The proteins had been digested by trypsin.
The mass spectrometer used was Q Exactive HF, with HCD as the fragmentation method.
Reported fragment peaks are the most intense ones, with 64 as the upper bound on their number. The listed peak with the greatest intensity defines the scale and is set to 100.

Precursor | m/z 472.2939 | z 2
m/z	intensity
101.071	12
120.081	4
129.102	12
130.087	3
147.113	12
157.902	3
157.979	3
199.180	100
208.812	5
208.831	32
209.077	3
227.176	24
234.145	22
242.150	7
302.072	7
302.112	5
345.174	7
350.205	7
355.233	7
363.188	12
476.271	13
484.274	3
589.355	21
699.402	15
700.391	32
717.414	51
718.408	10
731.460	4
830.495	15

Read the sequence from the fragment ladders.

The precursor at m/z 472.2939 with charge 2+ has a neutral mass of 942.573 Da.

Reading from the C-terminal end, the y series starts at water plus a proton (19.018):
y1 147.113: +128.095 = K
y2 234.145: +87.032 = S
y3 363.188: +129.043 = E
y4 476.271: +113.083 = L/I
y5 589.355: +113.084 = L/I
y6 717.414: +128.059 = Q
y7 830.495: +113.081 = L/I
Subtracting the last y ion from MH+: 113.09 = L/I

Here is the b series, read from the N-terminus and starting from a proton (1.007):
b2 227.176: +226.169 = a mass that would fit L/I + L/I
b3 355.233: +128.057 = Q

Peptide: LIQLLESK | calculated mass: 942.575 Da. Note that the steps do not separate L from I.

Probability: 99%
Interpreted peaks: 147.11 = y1+, 234.15 = y2+, 363.19 = y3+, 476.27 = y4+, 589.36 = y5+, 717.41 = y6+, 830.50 = y7+, 227.18 = b2+, 355.23 = b3+, 129.10 = y1-H2O+, 130.09 = y1-NH3+, 345.17 = y3-H2O+, 699.40 = y6-H2O+, 700.39 = y6-NH3+, 350.21 = y6-H2O++, 199.18 = a2+, 242.15 = int IQ, 484.27 = int QLLE, 101.07 = Q immonium